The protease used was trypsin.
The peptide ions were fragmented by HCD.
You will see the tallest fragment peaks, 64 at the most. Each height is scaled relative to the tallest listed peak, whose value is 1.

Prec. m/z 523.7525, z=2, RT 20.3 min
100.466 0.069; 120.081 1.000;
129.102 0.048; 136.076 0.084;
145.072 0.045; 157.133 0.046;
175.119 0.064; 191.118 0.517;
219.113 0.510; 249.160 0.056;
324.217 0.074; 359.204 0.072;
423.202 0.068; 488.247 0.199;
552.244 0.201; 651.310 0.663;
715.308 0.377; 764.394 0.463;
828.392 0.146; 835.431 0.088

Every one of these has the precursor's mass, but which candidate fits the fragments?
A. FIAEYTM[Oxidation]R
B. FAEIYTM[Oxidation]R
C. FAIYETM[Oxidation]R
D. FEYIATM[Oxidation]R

C: FAIYETM[Oxidation]R.

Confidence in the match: very strong
Fragment ions: 120.081 = F immonium | 136.076 = Y immonium | 175.119 = y1 | 191.118 = a2 | 219.113 = b2 | 359.204 = y3-64 | 423.202 = y3 | 488.247 = y4-64 | 552.244 = y4 | 651.310 = y5-64 | 715.308 = y5 | 764.394 = y6-64 | 828.392 = y6 | 835.431 = y7-64